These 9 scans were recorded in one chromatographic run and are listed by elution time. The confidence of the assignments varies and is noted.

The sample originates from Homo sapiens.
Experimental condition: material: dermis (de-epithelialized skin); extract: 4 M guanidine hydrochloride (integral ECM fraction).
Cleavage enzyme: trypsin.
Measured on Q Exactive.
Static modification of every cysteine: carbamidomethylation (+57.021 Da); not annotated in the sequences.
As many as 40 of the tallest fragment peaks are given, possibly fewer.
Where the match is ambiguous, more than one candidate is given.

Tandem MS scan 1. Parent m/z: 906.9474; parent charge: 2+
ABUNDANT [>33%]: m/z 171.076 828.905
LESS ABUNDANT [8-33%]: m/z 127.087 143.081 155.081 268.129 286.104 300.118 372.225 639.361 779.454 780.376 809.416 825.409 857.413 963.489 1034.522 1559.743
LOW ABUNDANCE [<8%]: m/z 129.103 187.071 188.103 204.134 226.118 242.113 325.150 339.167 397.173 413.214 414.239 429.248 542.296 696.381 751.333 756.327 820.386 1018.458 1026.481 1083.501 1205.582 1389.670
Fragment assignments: {"y2 +GK": 204.134, "y4 +PA": 372.225, "y5 +G": 429.248, "y6 +P(ox)": 542.296, "y9 +P(ox)GP": 809.416, "y11 +GP": 963.489, "y12 +A": 1034.522, "y14 +GN": 1205.582, "y16 +PS": 1389.670, "y18 +P(ox)G": 1559.743, "y18++": 780.376, "y19++ +P": 828.905, "y20++ +G": 857.413, "y19-NH3++": 820.386, "a2": 129.103, "internal-GP-CO": 127.087, "internal-P(ox)G-CO": 143.081, "internal-GP": 155.081, "internal-P(ox)G": 171.076, "internal-AGP": 226.118, "internal-GPS": 242.113, "internal-GPP(ox)": 268.129, "internal-GPP(ox)G": 325.150, "internal-AGPP(ox)": 339.167}
Candidates, best first:
- VGPP(ox)GPSGNAGPP(ox)GPP(ox)GPAGK [likely, 70%]
- another sequence or form [unlikely, 30%]

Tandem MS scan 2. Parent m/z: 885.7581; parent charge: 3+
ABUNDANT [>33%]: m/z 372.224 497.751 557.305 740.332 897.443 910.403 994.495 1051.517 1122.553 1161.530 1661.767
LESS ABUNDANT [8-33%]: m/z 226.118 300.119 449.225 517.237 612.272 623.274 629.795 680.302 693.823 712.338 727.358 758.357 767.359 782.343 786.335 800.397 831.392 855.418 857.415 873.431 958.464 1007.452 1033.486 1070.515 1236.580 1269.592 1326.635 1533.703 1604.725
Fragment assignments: {"y4": 372.224, "y6 +GQ": 557.305, "y9 +GAD": 800.397, "y10 +P": 897.443, "y10++": 449.225, "y11 +P": 994.495, "y11++": 497.751, "y12 +G": 1051.517, "y13 +A": 1122.553, "y15 +GF": 1326.635, "y20++": 873.431, "y22++ +P(ox)G": 958.464, "b3 +GAP": 226.118, "b8": 740.332, "b10 +P(ox)G": 910.403, "b11 +P": 1007.452, "b13 +PG": 1161.530, "b14++ +P": 629.795, "b16++ +AG": 693.823, "b17 +F": 1533.703, "b17++": 767.359, "b19 +AG": 1661.767, "b19++": 831.392, "b17-H2O++": 758.357, "a8": 712.338, "internal-GEP(ox)": 300.119, "internal-PGDRGE": 612.272}
Candidates, best first:
- GAPGDRGEP(ox)GPPGPAGFAGPPGADGQPGAK [likely, 75%]
- another sequence or form [unlikely, 25%]

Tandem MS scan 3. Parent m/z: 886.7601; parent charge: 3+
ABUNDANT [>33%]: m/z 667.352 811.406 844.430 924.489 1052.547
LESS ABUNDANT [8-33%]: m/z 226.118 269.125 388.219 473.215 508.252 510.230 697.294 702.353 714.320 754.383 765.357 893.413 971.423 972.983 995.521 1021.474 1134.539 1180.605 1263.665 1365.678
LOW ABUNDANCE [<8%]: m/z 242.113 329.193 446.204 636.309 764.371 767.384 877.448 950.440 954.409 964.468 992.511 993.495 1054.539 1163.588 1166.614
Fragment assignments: {"y3 +GPR": 329.193, "y7": 667.352, "y8 +S": 754.383, "y9 +G": 811.406, "y10 +I": 924.489, "y11 +A": 995.521, "y12 +G": 1052.547, "y13 +Q": 1180.605, "y15 +GQ": 1365.678, "y17++ +PA": 767.384, "y19++ +PG": 844.430, "y22++ +P(ox)GS": 972.983, "b5": 473.215, "b8 +P(ox)GA": 714.320, "b11 +P(ox)GS": 971.423, "y13-NH3": 1163.588, "y22-NH3++": 964.468, "b8-NH3": 697.294, "internal-GPA": 226.118, "internal-P(ox)GA": 242.113, "internal-PGN": 269.125, "internal-PGPAGQ": 508.252, "internal-PGNP(ox)GA": 510.230}
Candidates, best first:
- GFPGNP(ox)GAP(ox)GSPGPAGQQGAIGSP(ox)GPAGPR [unlikely, 35%]
- another sequence or form [likely, 65%]

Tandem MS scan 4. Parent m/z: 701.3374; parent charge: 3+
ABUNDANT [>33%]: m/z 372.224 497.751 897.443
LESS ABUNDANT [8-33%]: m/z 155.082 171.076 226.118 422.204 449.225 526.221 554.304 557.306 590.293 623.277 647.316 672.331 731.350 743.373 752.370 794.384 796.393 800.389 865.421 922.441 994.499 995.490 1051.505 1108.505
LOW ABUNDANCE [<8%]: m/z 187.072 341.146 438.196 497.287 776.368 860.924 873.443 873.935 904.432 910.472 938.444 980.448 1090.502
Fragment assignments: no assignments
Candidates, best first: unassigned

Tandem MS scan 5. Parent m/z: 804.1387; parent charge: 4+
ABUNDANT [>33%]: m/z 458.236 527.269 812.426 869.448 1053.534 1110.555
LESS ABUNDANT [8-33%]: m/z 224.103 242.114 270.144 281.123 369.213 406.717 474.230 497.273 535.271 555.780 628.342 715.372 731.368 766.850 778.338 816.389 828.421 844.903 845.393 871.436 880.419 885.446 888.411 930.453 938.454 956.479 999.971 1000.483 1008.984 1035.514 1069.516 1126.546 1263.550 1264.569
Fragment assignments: {"y4": 458.236, "y6 +GL": 628.342, "y7 +S": 715.372, "y8 +P": 812.426, "y8++": 406.717, "y9 +G": 869.448, "y10 +S": 956.479, "y11 +P": 1053.534, "y11++": 527.269, "y12 +G": 1110.555, "y12++": 555.780, "b3 +GPS": 242.114, "b20++": 888.411, "y11-H2O": 1035.514, "b3-H2O": 224.103, "b4-H2O": 281.123, "internal-P(ox)GV": 270.144, "internal-P(ox)GVV": 369.213, "internal-P(ox)GVVGA": 497.273}
Candidates, best first:
- GPSGPP(ox)GP(ox)DGNKGEP(ox)GVVGAVGTAGPSGPSGLPGER [unlikely, 10%]
- GPSGP(ox)P(ox)GPDGNKGEP(ox)GVVGAVGTAGPSGPSGLPGER [unlikely, 10%]
- GPSGPP(ox)GPDGNKGEP(ox)GVVGAVGTAGP(ox)SGPSGLPGER [unlikely, 10%]
- another sequence or form [likely, 70%]
Positional isomers that this scan does not fully resolve.

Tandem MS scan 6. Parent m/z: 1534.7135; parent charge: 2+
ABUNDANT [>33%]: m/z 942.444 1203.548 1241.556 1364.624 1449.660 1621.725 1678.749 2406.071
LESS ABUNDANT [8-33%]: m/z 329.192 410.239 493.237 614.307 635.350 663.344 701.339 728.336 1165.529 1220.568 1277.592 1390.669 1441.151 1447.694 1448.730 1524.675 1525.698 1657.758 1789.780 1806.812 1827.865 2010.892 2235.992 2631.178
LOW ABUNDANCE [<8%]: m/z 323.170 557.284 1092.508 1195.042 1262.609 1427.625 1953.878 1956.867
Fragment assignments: {"y3 +GPR": 329.192, "y5 +PM": 557.284, "y6 +G": 614.307, "y7 +S": 701.339, "y10 +P(ox)GA": 942.444, "y13 +P(ox)GE": 1241.556, "y15 +GE": 1427.625, "y16 +P": 1524.675, "y17 +P": 1621.725, "y18 +G": 1678.749, "y19 +Q": 1806.812, "y20 +F": 1953.878, "y21 +G": 2010.892, "y23 +PQ": 2235.992, "y25 +P(ox)G": 2406.071, "y25++": 1203.548, "y28 +PGA": 2631.178, "y29++ +P": 1364.624, "y31++ +P(ox)G": 1449.660, "b8": 663.344, "b14": 1262.609, "b15 +Q": 1390.669, "b16 +G": 1447.694, "b20": 1827.865, "y19-NH3": 1789.780, "y31-NH3++": 1441.151, "b4-H2O": 323.170, "a8": 635.350, "precursor-H2O++": 1525.698, "internal-P(ox)GPPGA": 493.237}
Candidates, best first:
- GLP(ox)GPPGAP(ox)GPQGFQGPPGEP(ox)GEP(ox)GASGPMGPR [likely, 70%]
- another sequence or form [unlikely, 30%]

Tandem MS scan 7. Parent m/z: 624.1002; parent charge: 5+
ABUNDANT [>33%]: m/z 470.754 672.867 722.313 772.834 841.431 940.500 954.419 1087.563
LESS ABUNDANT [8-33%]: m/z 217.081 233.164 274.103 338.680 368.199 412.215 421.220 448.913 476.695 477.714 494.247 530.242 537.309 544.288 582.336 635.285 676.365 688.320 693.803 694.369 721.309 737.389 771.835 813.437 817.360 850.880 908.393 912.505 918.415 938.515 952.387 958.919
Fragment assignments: {"y6": 688.320, "y7 +E": 817.360, "y8 +H": 954.419, "y8++": 477.714, "y11++ +DSL": 635.285, "y13++ +GN(deam)": 721.309, "y14++ +T": 771.835, "b4": 494.247, "b6 +LS": 694.369, "b7 +F": 841.431, "b7++": 421.220, "b8 +V": 940.500, "b8++": 470.754, "b9 +F": 1087.563, "b9++": 544.288, "b6-H2O++": 338.680, "b7-H2O++": 412.215, "a7": 813.437, "a8": 912.505, "internal-TD": 217.081, "internal-TDG": 274.103}
Candidates, best first:
- RHAELSFVFLTDGVTGN(deam)DSLHESAHSMR with an M+2 precursor [probable, 90%]

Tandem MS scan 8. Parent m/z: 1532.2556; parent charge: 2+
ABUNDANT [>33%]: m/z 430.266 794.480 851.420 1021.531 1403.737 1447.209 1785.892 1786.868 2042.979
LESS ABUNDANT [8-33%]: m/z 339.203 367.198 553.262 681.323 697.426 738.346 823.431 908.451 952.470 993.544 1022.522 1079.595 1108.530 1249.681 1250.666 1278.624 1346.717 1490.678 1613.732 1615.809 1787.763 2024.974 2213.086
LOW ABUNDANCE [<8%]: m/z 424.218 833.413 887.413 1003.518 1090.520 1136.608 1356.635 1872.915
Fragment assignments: {"y4": 430.266, "y7 +PGL": 697.426, "y8 +P": 794.480, "y11 +PMG": 1079.595, "y12 +G": 1136.608, "y13 +P(ox)": 1249.681, "y14 +P": 1346.717, "y15 +G": 1403.737, "y17 +PD": 1615.809, "y19 +P(ox)G": 1785.892, "y20 +S": 1872.915, "y22 +P(ox)G": 2042.979, "y24 +GL": 2213.086, "y31++": 1447.209, "b9": 851.420, "b10 +G": 908.451, "b11 +L": 1021.531, "b14 +P(ox)GS": 1278.624, "y22-H2O": 2024.974, "b9-H2O": 833.413, "b11-H2O": 1003.518, "a9": 823.431, "a11": 993.544, "internal-P(ox)GPV": 367.198, "internal-P(ox)GPVG": 424.218, "internal-P(ox)GPVGE": 553.262}
Candidates, best first:
- GIP(ox)GPVGEQGLP(ox)GSP(ox)GPDGPP(ox)GPMGPPGLP(ox)GLK [unlikely, 35%]
- another sequence or form [likely, 65%]

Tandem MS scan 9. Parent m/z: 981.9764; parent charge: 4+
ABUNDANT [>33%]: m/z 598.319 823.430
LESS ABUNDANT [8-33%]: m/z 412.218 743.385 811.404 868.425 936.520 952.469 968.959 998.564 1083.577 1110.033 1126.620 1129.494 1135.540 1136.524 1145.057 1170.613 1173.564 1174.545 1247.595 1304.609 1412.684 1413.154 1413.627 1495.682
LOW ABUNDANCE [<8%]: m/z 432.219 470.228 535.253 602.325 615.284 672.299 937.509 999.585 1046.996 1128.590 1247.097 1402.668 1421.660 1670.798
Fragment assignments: {"y5": 598.319, "y7 +PQ": 823.430, "y7++": 412.218, "y8 +L": 936.520, "y9 +F": 1083.577, "y10 +S": 1170.613, "b7": 615.284, "b9 +PV": 811.404, "b10 +G": 868.425, "b13 +PP(ox)G": 1135.540, "b16 +P(ox)PG": 1402.668, "b22++": 968.959, "b26++": 1145.057, "b27++ +G": 1173.564, "b28++ +F": 1247.097, "b29++ +D": 1304.609, "b31++ +FS": 1421.660, "b26-NH3++": 1136.524, "b31-NH3++": 1413.154, "internal-PP(ox)GP(ox)PG": 535.253, "b28++ isotope": 1247.595}
Candidates, best first:
- GRTGDAGPVGPP(ox)GP(ox)PGP(ox)PGPP(ox)GPPSAGFDFSFLPQPPQEK [unlikely, 10%]
- GRTGDAGPVGP(ox)PGPP(ox)GP(ox)PGPP(ox)GPPSAGFDFSFLPQPPQEK [unlikely, 10%]
- GRTGDAGPVGP(ox)PGP(ox)PGPP(ox)GPP(ox)GPPSAGFDFSFLPQPPQEK [unlikely, 10%]
- another sequence or form [likely, 70%]
Positional isomers that this scan does not fully resolve.